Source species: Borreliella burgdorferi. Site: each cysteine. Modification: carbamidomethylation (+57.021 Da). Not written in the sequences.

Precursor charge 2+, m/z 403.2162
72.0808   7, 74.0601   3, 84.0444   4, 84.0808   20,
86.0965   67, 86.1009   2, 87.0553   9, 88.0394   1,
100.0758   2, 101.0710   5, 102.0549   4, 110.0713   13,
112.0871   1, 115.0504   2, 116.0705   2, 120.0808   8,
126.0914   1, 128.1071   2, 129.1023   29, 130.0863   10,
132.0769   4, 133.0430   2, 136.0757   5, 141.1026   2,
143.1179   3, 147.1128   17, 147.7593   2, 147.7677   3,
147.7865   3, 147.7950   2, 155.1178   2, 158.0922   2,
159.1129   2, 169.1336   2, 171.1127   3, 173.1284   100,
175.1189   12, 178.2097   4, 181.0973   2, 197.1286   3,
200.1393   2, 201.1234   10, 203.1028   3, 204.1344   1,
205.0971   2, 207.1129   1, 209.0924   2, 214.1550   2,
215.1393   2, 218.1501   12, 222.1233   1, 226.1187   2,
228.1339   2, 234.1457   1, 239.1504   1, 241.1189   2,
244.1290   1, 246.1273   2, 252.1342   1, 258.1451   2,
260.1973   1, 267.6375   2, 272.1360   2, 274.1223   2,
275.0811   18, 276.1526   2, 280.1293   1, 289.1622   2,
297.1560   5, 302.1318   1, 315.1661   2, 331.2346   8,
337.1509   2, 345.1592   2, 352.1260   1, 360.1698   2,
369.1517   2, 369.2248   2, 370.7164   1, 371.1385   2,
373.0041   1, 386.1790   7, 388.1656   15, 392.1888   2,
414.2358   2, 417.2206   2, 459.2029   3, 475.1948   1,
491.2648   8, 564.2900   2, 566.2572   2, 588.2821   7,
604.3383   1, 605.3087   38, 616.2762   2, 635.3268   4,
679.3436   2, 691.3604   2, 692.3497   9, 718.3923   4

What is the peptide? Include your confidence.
{"SLNCLAK": "99%"}

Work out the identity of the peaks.
147.1128: y1; 218.1501: y2; 331.2346: y3; 491.2648: y4; 605.3087: y5; 718.3923: y6; 201.1234: b2; 315.1661: b3; 475.1948: b4; 588.2821: b5; 129.1023: y1-H2O; 130.0863: y1-NH3; 200.1393: y2-H2O; 297.1560: b3-H2O; 173.1284: a2; 228.1339: internal LN; 246.1273: internal CL-CO; 274.1223: internal CL; 275.0811: internal NC; 345.1592: internal CLA; 388.1656: internal LNC; 459.2029: internal NCLA; 84.0808: immonium K-NH3; 86.0965: immonium L/I; 87.0553: immonium N; 133.0430: immonium C(cam)

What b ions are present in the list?
b2, b3, b4 and b5.

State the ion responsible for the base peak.
The ion at m/z 173.1284 is a2, corresponding to the first 2 residues (SL), charge 1+, minus CO.

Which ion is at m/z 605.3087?
For m/z 605.3087, the assignment is y5: the last 5 residues (NCLAK), charge 1+.

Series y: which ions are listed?
y1, y2, y3, y4, y5 and y6.